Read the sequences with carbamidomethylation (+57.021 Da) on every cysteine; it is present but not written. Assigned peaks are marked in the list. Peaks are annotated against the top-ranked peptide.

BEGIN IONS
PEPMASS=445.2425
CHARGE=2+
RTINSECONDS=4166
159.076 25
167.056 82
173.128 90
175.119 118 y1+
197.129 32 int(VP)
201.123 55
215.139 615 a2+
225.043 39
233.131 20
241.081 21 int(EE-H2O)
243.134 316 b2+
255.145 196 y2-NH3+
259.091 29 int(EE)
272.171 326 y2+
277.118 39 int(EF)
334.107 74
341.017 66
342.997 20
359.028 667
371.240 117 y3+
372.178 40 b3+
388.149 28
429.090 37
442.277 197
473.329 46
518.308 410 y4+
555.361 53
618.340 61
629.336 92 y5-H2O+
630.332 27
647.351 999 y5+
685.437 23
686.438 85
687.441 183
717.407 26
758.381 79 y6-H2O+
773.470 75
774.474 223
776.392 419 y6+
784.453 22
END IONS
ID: LEEFVPR
Probability correct: 99%
Formula: C41H64N10O12 | Calculated monoisotopic mass: 888.4705 Da | Error: -0.1 ppm | Species: Aquifex aeolicus

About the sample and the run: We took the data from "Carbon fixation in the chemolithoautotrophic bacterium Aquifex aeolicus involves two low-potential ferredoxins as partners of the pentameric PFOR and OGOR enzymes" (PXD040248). The specimen is from Aquifex aeolicus. The digesting enzyme was trypsin. Spectra were acquired by HCD fragmentation; the instrument was Q Exactive.